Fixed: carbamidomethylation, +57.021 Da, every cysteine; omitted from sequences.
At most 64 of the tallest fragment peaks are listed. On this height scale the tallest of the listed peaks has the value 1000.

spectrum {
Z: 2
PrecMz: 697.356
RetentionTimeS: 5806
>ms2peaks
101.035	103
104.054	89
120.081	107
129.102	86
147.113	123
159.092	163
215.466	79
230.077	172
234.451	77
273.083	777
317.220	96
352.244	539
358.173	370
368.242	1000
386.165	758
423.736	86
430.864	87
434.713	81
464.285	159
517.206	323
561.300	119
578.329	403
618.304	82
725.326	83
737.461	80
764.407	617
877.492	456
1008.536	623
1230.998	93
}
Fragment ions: 273.083 b3, 386.165 b4, 1008.536 y8, 764.407 y6, 877.492 y7, 578.329 y5, 358.173 a4, 517.206 b5, 159.092 W immonium, 464.285 y4, 147.113 y1, 561.300 y5-NH3, 120.081 F immonium, 101.035 b1, 317.220 y3, 104.054 M immonium, 129.102 y1-H2O
Best hit: [Carbamyl]-GGDIMLWNFGIK - good
Modified residues: carbamylation on the N-terminus; Formula: C64H96N16O17S; Theoretical neutral mass: 1392.6860 Da; Explained intensity: 69%; Backbone bonds with an ion: 9 of 11; From protein: DNA damage-binding protein 2 (DDB2, Q92466); Protein positions: 133-144; Neutral mass: 1392.697 Da

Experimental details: This sample is of Homo sapiens origin. Recorded for this sample: strain: U2OS; extract: His10-SUMO-2 conjugate purification (denaturing). The protein sample was treated with trypsin for digestion. Precursors were fragmented using HCD.